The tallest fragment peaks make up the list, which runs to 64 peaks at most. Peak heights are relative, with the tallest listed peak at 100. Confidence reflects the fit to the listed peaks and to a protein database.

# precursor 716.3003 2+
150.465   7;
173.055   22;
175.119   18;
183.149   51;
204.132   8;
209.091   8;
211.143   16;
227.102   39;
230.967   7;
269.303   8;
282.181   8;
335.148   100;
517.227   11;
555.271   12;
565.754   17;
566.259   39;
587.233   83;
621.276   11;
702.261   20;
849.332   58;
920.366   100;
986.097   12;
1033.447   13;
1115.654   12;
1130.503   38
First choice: GDEPIAFDHDC(+57.02)R - high
Molecular formula: C59H86N18O22S
Matched intensity: 85%
Measured neutral mass: 1430.586 Da
Stretches of unproven order: G1-D2, H9-D10
Ions assigned:
| m/z | ion |
|---|---|
| 175.12 | y1 |
| 335.15 | y2 |
| 587.23 | y4 |
| 702.26 | y5 |
| 849.33 | y6 |
| 920.37 | y7 |
| 1033.45 | y8 |
| 517.23 | y8++ |
| 1130.50 | y9 |
| 565.75 | y9++ |
| 173.06 | b2 |
| 621.28 | y10-H2O++ |
| 183.15 | int. PI-CO |
| 209.09 | int. EP-H2O |
| 211.14 | int. PI |
| 227.10 | int. EP |
| 282.18 | int. PIA |

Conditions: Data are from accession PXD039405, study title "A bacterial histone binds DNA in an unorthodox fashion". Sample details: organism: Bdellovibrio bacteriovorus; material: cells; extract: whole cell extract; method: Q Exactive, HCD, 120 min gradient. The enzyme used for digestion was trypsin. Precursor fragmentation: HCD.